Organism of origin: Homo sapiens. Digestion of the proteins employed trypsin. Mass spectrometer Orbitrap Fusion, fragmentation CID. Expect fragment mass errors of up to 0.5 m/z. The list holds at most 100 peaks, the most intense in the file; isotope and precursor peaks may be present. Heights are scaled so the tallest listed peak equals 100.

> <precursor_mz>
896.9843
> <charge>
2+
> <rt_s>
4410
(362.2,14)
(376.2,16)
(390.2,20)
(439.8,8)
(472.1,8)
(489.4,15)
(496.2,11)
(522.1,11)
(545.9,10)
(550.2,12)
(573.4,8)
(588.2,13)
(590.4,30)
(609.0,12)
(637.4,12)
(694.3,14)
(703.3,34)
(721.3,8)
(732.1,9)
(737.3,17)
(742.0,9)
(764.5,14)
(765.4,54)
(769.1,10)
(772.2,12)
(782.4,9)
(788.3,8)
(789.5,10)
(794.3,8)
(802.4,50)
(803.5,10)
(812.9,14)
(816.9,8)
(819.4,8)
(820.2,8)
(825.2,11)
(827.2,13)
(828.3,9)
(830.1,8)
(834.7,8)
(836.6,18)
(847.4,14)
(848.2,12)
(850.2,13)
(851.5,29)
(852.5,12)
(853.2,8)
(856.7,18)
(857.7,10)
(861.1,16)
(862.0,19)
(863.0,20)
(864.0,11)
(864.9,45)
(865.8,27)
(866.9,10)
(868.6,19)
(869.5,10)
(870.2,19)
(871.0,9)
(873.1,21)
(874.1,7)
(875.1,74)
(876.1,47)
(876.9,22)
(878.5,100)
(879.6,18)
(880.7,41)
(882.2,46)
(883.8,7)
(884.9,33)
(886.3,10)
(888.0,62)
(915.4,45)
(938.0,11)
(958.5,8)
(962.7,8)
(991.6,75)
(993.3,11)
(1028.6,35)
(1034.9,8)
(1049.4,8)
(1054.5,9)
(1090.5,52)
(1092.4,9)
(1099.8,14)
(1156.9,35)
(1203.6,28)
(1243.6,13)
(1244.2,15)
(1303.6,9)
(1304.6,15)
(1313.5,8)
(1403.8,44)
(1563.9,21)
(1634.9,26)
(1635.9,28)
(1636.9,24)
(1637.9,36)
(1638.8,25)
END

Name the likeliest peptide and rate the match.
(tmt)-C(cam)C(cam)SGAIIVLTK(ac)SGR
Conf.: confident, 99%

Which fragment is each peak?
489.4: y(4)+ | 590.4: y(5)+ | 703.3: y(6)+ | 802.4: y(7)+ | 915.4: y(8)+ | 1028.6: y(9)+ | 1099.8: y(10)+ | 1156.9: y(11)+ | 1243.6: y(12)+ | 1403.8: y(13)+ | 390.2: b(1)+ | 550.2: b(2)+ | 637.4: b(3)+ | 694.3: b(4)+ | 765.4: b(5)+ | 878.5: b(6)+ | 991.6: b(7)+ | 1090.5: b(8)+ | 1203.6: b(9)+ | 1304.6: b(10)+ | 573.4: y(5)-NH3+ | 362.2: a(1)+ | 522.1: a(2)+ | 737.3: a(5)+ | 888.0: prec-H2O++ | 803.5: y(7)+ isotope | 879.6: b(6)+ isotope

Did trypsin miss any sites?
Count: 0.

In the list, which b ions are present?
b1, b2, b3, b4, b5, b6, b7, b8, b9 and b10.